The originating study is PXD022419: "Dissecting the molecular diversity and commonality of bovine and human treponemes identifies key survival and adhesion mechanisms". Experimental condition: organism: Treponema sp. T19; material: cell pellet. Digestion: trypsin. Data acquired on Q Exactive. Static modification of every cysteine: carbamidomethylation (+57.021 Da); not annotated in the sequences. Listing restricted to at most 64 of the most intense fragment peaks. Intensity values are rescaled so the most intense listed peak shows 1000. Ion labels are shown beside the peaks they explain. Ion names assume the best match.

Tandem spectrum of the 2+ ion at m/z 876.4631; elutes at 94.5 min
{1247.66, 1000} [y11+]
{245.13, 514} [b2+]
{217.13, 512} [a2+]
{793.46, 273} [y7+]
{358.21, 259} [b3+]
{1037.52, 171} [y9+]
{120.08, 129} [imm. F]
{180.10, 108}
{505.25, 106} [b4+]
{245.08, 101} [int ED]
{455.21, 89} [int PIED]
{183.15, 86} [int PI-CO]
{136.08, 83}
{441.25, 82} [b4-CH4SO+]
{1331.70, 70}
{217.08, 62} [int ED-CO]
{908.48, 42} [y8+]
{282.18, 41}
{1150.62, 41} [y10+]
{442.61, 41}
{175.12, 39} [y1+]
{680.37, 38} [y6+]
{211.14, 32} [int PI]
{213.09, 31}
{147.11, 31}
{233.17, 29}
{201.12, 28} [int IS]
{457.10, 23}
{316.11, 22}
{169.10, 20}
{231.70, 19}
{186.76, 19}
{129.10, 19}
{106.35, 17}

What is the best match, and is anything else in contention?
PFLM(ox)PIEDIFTISGR
Confidence: confident

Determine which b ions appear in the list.
b2, b3 and b4.

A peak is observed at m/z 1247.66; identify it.
The signal at m/z 1247.66 is annotated y11+: the last 11 residues (PIEDIFTISGR), charge 1+.

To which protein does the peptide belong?
Elongation factor Tu (tufA, A0A0B7GXP9, Treponema phagedenis), residues 211 to 225 (not unique: other genes encoding it, 3).